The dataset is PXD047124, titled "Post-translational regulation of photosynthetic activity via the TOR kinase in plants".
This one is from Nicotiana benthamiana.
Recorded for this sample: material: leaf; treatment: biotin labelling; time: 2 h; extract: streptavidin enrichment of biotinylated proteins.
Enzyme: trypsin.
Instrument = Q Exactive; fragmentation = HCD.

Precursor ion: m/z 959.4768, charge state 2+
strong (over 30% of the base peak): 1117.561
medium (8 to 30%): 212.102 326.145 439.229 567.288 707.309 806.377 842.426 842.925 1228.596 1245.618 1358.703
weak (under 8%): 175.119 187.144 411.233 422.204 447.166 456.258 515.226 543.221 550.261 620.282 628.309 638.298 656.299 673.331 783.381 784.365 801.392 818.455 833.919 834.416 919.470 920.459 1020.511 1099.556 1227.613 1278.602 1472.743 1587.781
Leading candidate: FSPNNLQPTIVSGSWDR - 65% or FSPNNIQPTIVSGSWDR - 30%
I/L variants: identical fragment masses.
Neutral mass: 1916.939 Da
Labelled peaks for the leading candidate:
175.119 y1
212.102 int PN
326.145 int PNN
439.229 int PNNL
543.221 b5-NH3
567.288 int PNNLQ
620.282 y5
656.299 b6-NH3
673.331 b6
707.309 y6
783.381 b7-H2O
784.365 b7-NH3
801.392 b7
806.377 y7
833.919 y15-NH3 2+
834.416 y15-NH3 2+ isotope
842.426 y15 2+
842.925 y15 2+ isotope
919.470 y8
1020.511 y9
1099.556 y10-H2O
1117.561 y10
1227.613 y11-H2O
1228.596 y11-NH3
1245.618 y11
1358.703 y12
1472.743 y13